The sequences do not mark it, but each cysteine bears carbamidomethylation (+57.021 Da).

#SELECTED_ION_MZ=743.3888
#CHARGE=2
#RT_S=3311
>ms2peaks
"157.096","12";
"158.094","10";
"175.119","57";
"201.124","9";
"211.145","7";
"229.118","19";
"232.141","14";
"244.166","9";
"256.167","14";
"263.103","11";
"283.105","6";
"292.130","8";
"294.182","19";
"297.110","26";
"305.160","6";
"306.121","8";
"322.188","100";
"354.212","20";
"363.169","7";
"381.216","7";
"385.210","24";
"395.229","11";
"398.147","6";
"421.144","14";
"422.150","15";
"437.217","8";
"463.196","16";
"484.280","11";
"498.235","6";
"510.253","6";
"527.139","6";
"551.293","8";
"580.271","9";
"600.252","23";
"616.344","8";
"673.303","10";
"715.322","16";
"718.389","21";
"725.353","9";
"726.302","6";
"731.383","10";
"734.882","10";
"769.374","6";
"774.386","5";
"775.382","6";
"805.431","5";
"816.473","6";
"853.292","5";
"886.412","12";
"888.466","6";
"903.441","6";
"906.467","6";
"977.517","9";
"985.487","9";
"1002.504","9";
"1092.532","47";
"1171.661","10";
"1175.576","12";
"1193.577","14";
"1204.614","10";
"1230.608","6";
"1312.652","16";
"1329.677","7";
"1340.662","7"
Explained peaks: b2 = 157.096 | y1-NH3 = 158.094 | y1 = 175.119 | b3 = 256.167 | b4 = 385.210 | b5 = 484.280 | y10^2+ = 551.293 | y5 = 616.344 | y6 = 731.383 | precursor-NH3^2+ = 734.882 | y8-NH3 = 886.412 | y8 = 903.441 | y9-NH3 = 985.487 | y9 = 1002.504 | y11 = 1230.608 | y12-NH3 = 1312.652 | y12 = 1329.677
Candidate: GVVEVVGDDEVGRR (almost certain)
Chemical formula: C61H104N20O23
Precursor error: +3.2 ppm
Intensity explained: 27%
Backbone bonds with an ion: 8 of 13
Taxon: Bombyx mori
Stretches of unproven order: G1-V2, G7-D8, E10-R13

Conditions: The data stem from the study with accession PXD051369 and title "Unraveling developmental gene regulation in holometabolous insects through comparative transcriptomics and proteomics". Taxonomy: Bombyx mori. Sample details: material: whole animal; time: egg, freshly laid (white); stage: egg. The sample was digested using trypsin. Setup: Orbitrap Exploris 480, HCD.